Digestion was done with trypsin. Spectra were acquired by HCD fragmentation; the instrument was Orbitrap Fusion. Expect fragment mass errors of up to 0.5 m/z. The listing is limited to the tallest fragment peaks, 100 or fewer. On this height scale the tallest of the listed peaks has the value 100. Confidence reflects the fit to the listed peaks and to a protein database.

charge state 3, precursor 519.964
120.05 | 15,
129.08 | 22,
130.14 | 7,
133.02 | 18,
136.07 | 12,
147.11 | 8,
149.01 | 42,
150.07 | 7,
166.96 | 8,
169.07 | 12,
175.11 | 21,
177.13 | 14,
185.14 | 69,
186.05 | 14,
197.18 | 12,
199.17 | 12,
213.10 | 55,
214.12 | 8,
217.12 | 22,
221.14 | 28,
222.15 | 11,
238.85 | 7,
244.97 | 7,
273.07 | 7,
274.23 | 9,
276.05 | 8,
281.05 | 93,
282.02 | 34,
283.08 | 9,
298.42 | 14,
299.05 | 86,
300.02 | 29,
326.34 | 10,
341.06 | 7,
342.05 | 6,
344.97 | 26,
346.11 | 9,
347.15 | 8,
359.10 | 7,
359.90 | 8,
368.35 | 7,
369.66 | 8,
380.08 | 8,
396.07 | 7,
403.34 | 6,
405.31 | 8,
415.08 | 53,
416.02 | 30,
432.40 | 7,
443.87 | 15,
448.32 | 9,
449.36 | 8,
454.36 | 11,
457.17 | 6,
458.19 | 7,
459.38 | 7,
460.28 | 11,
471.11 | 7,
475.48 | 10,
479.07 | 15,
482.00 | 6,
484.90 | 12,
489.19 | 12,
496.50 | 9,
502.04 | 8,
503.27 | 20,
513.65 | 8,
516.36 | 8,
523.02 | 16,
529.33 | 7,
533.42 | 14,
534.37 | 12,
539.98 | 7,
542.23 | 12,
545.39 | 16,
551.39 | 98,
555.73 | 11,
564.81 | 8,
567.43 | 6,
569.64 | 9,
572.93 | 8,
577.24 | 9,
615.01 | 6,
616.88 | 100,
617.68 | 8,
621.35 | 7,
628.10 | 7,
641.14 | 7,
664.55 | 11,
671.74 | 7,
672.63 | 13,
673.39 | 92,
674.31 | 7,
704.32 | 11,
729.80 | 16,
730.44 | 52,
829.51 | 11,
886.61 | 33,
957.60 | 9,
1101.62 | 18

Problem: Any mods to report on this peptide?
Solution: No, there is none to report.

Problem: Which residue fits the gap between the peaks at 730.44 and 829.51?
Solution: The observed gap, 99.07, agrees with the residue mass of valine (V), 99.07.

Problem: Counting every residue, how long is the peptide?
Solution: It has 16 residues.

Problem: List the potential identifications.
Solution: VLIMGSAGVGKEVAAR [0.99]

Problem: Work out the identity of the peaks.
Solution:
y1	175.11
a2	185.14
b2	213.10
y3-H2O	299.05
b3	326.34
b9++ or y8++	415.08
b4	457.17
y11++	523.02
y5	545.39
y12++	551.39
y13++	616.88
b13++	621.35
y6	673.39
y6 iso1	674.31
y15++	729.80
y7	730.44
y8	829.51
y9	886.61
y10	957.60
y12	1101.62

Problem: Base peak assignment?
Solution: m/z 616.88 is y13++: the last 13 residues (MGSAGVGKEVAAR), charge 2+.

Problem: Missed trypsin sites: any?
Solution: It contains 1, located after K11.

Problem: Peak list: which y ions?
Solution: y1, y5, y6, y7, y8, y9, y10, y11, y12, y13 and y15.

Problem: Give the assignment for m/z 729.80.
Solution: The annotation at m/z 729.80 is y15++, which stands for the last 15 residues (LIMGSAGVGKEVAAR), charge 2+.